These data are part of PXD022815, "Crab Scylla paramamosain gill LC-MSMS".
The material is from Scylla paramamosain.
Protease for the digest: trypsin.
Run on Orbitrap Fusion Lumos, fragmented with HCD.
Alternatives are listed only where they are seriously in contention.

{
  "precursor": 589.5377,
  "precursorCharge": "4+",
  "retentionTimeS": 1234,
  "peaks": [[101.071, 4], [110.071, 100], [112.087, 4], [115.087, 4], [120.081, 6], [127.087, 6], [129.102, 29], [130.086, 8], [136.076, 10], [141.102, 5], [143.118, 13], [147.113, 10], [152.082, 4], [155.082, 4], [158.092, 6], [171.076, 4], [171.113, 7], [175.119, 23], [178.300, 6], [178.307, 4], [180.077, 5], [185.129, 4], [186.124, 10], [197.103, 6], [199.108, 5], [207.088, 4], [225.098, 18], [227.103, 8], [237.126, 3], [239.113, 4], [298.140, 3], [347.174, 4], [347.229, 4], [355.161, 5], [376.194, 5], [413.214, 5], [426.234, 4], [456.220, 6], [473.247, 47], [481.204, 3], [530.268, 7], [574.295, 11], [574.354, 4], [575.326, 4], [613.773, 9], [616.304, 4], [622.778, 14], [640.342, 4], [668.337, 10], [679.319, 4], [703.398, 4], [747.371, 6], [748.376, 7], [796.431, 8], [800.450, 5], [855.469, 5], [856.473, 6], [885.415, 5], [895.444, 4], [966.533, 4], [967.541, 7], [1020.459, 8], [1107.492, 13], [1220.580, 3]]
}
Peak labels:
immonium H 110.071
immonium R-NH3 112.087
int(PG-CO) 127.087
int(PG) 155.082
y1-NH3+ 158.092
y1+ 175.119
a2+ 197.103
int(TP) 199.108
b2-H2O+ 207.088
b2+ 225.098
y5++ 237.126
int(HT) 239.113
y7-H2O++ 347.174
y4+ 376.194
y5-NH3+ 456.220
y5+ 473.247
y6+ 574.295
b12-H2O++ 613.773
b12++ 622.778
b13++ 679.319
y9+ 885.415
Proposed peptides:
1. HSSTSESRVGTDLLSSHTPGSGR (confidence 90%)
Mods: none
Calculated monoisotopic mass: 2354.1211 Da
Bonds covered: 8 of 22
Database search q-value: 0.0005
Observed mass: 2354.122 Da
Order not shown by the fragments: H1-S2, S3-D12, S15-H17, G20-G22
Likely interfering peptide: AVPRDEIGKPEAGVTVK [z=3] - y1+ 147.113, b2+ 171.113, y3+ 347.229, y6+ 574.354, b6+ 668.337, y7+ 703.398, y8+ 800.450, b9+ 966.533